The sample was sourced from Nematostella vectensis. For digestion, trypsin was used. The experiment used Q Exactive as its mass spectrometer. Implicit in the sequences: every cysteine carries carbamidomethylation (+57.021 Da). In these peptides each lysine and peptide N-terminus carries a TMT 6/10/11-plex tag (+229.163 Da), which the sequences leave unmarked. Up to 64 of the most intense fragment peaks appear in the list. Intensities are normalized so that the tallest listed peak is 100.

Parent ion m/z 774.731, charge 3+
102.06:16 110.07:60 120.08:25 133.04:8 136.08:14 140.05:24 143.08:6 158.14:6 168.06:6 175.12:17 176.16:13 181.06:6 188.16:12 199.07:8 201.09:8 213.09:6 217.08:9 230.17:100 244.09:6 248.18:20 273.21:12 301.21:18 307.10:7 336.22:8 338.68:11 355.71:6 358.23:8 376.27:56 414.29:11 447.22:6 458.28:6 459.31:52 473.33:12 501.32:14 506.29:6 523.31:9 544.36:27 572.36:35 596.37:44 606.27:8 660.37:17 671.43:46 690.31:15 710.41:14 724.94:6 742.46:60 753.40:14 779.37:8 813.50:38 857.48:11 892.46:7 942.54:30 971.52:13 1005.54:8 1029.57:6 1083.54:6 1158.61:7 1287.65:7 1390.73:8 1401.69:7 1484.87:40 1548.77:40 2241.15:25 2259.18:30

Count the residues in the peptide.
17 amino acid residues.

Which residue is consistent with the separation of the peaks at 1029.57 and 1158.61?
The separation is 129.04, consistent with glutamate (E) at residue mass 129.04.

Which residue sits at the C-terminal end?
It is lysine (K).

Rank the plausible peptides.
ALSAVAAESEENFNHM[+15.9949]K
Probability correct: 99%

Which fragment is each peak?
imm(E): 102.06
imm(H): 110.07
imm(F): 120.08
int. AA: 143.08
int. ES-H2O: 199.07
int. AE: 201.09
int. ES: 217.08
whole tag: 230.17
int. EN: 244.09
a1: 273.21
b1: 301.21
y1: 376.27
b2: 414.29
y2-CH4SO: 459.31
a3: 473.33
b3: 501.32
y2-NH3: 506.29
y2: 523.31
a4: 544.36
b4: 572.36
y3-CH4SO: 596.37
y3: 660.37
b5: 671.43
y4-CH4SO: 710.41
b6: 742.46
parent-CH4SO³⁺: 753.40
b7: 813.50
y5-CH4SO: 857.48
b8: 942.54
y6-CH4SO: 971.52
b9: 1029.57
b10: 1158.61
b11: 1287.65
b12: 1401.69
b13: 1548.77

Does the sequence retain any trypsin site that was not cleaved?
No site was missed.

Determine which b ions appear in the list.
b1, b2, b3, b4, b5, b6, b7, b8, b9, b10, b11, b12 and b13.

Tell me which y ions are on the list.
y1, y2 and y3.